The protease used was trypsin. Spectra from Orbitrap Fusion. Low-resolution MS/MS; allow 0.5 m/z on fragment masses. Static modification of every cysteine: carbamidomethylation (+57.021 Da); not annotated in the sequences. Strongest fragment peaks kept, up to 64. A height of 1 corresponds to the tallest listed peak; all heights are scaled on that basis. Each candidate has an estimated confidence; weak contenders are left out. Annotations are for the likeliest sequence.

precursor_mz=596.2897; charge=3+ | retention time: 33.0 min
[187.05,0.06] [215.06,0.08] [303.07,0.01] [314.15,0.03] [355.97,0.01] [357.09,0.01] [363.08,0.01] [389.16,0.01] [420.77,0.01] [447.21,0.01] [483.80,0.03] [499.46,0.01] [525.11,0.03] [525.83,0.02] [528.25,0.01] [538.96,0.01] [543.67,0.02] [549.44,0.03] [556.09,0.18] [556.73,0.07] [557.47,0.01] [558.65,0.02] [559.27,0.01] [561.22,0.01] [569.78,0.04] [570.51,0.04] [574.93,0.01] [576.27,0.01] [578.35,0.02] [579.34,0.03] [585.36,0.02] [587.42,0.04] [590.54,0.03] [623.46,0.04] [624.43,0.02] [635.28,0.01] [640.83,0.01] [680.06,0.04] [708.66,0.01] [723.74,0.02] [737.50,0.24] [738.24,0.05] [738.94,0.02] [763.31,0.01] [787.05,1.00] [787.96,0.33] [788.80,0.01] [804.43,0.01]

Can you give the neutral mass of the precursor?
Applying (m/z − 1.00728) × 3 yields 1785.847 Da.

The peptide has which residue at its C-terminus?
Residue: lysine (K).

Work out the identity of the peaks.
[(187.05, "a2"), (215.06, "b2"), (314.15, "b3"), (579.34, "b10-H2O(2+)"), (590.54, "parent-H2O(3+)"), (623.46, "y10(2+)"), (680.06, "y11(2+)"), (737.50, "y12(2+)"), (787.05, "y13(2+)")]

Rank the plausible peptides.
1) DVVDLEEFDLHVNDK (99%)